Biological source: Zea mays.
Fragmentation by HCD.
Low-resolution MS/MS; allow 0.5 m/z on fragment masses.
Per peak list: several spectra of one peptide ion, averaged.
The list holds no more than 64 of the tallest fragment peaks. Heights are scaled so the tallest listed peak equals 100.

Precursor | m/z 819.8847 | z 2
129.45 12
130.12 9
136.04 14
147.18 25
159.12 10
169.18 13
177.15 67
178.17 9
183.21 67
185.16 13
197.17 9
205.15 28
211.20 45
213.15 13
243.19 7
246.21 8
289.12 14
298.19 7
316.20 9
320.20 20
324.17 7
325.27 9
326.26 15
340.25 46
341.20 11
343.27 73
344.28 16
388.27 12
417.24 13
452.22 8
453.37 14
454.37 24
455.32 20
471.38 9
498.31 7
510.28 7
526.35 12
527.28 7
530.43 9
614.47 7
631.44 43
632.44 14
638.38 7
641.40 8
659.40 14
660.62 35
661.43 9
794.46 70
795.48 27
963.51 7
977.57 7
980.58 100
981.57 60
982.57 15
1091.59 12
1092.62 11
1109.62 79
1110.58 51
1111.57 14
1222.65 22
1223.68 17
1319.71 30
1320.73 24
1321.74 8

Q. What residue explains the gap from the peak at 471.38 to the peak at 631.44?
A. The residue mass of cysteine (C) with carbamidomethylation is 160.03, which matches the gap of 160.06.

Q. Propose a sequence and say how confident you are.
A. GFDPLEWYC(cam)QPVK 99%

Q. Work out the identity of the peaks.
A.
  130.12 y1-NH3
  136.04 immonium Y
  147.18 y1
  159.12 immonium W
  177.15 a2
  205.15 b2
  246.21 y2
  320.20 b3
  325.27 y3-H2O
  326.26 y3-NH3
  343.27 y3
  417.24 b4
  453.37 y4-H2O
  454.37 y4-NH3
  471.38 y4
  530.43 b5
  614.47 y5-NH3
  631.44 y5
  632.44 y5 isotope
  641.40 b6-H2O
  659.40 b6
  660.62 y10^2
  794.46 y6
  795.48 y6 isotope
  963.51 y7-NH3
  980.58 y7
  981.57 y7 isotope
  1091.59 y8-H2O
  1109.62 y8
  1110.58 y8 isotope
  1222.65 y9
  1223.68 y9 isotope
  1319.71 y10
  1320.73 y10 isotope

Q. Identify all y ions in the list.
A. y1, y2, y3, y4, y5, y6, y7, y8, y9 and y10.

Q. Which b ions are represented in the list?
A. b2, b3, b4, b5 and b6.

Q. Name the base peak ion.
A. At m/z 980.58 the ion is y7, which denotes the last 7 residues (WYCQPVK), charge 1+.